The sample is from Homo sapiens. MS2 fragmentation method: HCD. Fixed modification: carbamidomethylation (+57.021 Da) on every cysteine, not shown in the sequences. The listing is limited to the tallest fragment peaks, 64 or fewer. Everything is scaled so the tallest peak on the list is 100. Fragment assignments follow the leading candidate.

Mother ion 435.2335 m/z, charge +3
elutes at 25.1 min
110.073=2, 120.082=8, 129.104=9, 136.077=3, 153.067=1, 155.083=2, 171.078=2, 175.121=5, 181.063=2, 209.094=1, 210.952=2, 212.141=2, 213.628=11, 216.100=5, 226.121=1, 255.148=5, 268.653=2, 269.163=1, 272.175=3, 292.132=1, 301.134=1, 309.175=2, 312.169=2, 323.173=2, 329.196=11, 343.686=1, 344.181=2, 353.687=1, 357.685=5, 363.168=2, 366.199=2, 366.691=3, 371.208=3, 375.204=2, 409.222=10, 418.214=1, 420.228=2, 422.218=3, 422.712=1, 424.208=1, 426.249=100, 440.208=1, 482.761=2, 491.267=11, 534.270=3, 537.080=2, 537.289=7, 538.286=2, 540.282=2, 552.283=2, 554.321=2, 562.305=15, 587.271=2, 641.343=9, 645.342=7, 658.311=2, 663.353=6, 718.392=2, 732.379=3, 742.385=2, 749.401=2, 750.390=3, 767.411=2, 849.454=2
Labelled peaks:
175.121 → y1
272.175 → y2
329.196 → y3
426.249 → y4
213.628 → y4++
641.343 → y6
742.385 → y7
420.228 → b4
491.267 → b5
562.305 → b6
663.353 → b7
750.390 → b8
312.169 → y3-NH3
409.222 → y4-NH3
537.289 → y5-NH3
255.148 → b3-H2O
645.342 → b7-H2O
323.173 → b7-H2O++
732.379 → b8-H2O
366.691 → b8-H2O++
155.083 → internal PG
216.100 → internal SQ
226.121 → internal QP
292.132 → internal SGF
363.168 → internal SGFA
120.082 → imm(F)
Best hit: KSGFAATSQPGPR
Confidence: 99%
Other contenders: none found
Formula: C56H90N18O18
Monoisotopic mass: 1302.6680 Da
Backbone bonds with an ion: 9 of 12
Precursor neutral mass: 1302.679 Da
Order not shown by the fragments: K1-F4